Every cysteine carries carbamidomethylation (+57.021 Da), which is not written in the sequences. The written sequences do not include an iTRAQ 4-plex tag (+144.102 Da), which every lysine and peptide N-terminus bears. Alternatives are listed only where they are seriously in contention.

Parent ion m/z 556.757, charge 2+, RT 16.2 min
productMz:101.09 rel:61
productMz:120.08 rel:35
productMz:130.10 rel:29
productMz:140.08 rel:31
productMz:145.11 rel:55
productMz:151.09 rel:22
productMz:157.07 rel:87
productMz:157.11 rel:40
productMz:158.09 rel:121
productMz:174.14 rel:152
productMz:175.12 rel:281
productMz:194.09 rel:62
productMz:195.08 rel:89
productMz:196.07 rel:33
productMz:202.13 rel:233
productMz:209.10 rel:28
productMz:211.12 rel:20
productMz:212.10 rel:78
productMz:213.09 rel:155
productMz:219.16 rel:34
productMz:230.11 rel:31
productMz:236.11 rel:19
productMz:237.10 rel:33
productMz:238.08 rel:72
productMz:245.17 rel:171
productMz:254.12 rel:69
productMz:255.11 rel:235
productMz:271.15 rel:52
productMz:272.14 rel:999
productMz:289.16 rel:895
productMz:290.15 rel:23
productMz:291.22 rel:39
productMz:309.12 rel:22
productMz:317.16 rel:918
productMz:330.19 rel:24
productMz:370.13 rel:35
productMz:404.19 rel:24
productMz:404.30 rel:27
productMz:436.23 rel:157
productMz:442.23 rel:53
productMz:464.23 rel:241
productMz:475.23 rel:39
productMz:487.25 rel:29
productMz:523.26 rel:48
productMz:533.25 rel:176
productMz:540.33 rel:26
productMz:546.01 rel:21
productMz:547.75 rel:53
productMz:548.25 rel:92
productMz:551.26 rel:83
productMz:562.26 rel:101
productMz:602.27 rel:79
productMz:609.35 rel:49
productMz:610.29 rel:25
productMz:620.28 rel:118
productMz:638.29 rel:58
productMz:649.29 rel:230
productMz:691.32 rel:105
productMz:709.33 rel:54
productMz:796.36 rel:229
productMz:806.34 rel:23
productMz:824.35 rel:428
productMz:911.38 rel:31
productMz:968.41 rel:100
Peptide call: GDFSSAN[+0.9840]NR (confident, 99%)
Calculated monoisotopic mass: 1111.5016 Da
Matched intensity: 76%
Protein's organism: Homo sapiens
Precursor neutral mass: 1111.499 Da
Order taken from the database: none
Marked peaks: immonium F (120.08) | intact tag (145.11) | y1-H2O (157.11) | y1-NH3 (158.09) | a1 (174.14) | y1 (175.12) | b1 (202.13) | y2-H2O (271.15) | y2-NH3 (272.14) | y2 (289.16) | b2 (317.16) | y3 (404.19) | a3 (436.23) | b3 (464.23) | y4 (475.23) | a4 (523.26) | b4-H2O (533.25) | p-H2O^2 (547.75) | p-NH3^2 (548.25) | b4 (551.26) | y5 (562.26) | a5 (610.29) | b5-H2O (620.28) | b5 (638.29) | y6 (649.29) | b6-H2O (691.32) | b6 (709.33) | y7 (796.36) | b7-H2O (806.34) | b7 (824.35) | y8 (911.38)

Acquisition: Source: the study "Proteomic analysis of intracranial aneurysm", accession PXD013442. The sample analysed here came from Homo sapiens. Sample conditions: material: brain vessel tissue; groups in itraq mix: control and three intracranial aneurysm subgroups (pooled). Proteolysis: trypsin. The instrument in this experiment was LTQ Orbitrap; ions were fragmented by HCD.